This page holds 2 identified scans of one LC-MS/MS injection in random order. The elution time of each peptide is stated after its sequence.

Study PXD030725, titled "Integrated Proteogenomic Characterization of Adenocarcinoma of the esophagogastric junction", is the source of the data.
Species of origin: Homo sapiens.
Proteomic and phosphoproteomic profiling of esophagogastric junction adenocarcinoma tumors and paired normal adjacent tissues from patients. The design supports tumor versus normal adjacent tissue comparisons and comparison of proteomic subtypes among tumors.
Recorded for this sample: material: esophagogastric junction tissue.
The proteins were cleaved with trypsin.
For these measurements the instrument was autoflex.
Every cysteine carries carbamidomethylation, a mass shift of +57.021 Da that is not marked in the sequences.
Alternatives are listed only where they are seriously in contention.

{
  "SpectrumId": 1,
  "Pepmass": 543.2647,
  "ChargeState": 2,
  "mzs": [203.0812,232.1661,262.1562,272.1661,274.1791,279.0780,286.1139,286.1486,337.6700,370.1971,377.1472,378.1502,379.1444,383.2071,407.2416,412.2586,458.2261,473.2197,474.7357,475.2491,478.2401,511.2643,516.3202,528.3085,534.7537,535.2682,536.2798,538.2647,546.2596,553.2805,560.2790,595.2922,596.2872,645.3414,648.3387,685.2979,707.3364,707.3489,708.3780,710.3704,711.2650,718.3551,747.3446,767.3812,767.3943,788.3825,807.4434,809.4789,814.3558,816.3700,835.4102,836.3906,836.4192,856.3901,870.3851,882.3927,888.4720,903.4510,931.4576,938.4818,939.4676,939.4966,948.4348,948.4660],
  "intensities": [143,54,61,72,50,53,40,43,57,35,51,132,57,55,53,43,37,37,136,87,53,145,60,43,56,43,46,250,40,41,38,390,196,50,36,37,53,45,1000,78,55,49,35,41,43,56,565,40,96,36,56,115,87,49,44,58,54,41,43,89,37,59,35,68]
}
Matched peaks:
m/z 595.2922: y5
m/z 708.3780: y6
m/z 807.4434: y7
m/z 938.4818: y8
m/z 378.1502: b3
m/z 814.3558: b7
m/z 473.2197: b4-18
m/z 511.2643: p-64^2
m/z 534.7537: p-17^2
m/z 407.2416: VLGH internal
Potential peptides: {"M(+15.99)MVLGHEPR": 0.95}
Retention time: 13.9 min

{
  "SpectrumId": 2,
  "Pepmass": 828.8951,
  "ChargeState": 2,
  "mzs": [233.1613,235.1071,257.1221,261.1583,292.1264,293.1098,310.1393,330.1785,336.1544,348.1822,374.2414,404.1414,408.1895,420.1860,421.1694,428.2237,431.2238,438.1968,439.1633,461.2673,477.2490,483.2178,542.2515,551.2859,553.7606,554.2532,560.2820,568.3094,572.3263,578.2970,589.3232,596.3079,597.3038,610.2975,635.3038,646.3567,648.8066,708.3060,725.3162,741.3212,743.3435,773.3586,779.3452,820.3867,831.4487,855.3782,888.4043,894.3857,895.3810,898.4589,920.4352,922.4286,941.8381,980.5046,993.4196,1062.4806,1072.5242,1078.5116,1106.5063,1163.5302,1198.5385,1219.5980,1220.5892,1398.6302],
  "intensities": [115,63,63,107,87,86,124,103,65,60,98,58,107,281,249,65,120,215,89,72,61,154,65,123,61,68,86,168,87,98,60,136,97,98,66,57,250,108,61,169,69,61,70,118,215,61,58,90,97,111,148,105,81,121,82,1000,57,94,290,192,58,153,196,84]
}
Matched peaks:
m/z 310.1393: y2
m/z 438.1968: y3
m/z 551.2859: y4
m/z 374.2414: b3
m/z 461.2673: b4
m/z 589.3232: b5
m/z 646.3567: b6
m/z 920.4352: b8
m/z 1106.5063: b9
m/z 1219.5980: b10
m/z 292.1264: y2-18
m/z 293.1098: y2-17
m/z 420.1860: y3-18
m/z 421.1694: y3-17
m/z 1078.5116: a9
m/z 820.3867: p-17^2
Potential peptides: {"LLFSQGCNWIQQY": 0.99}
Retention time: 79.5 min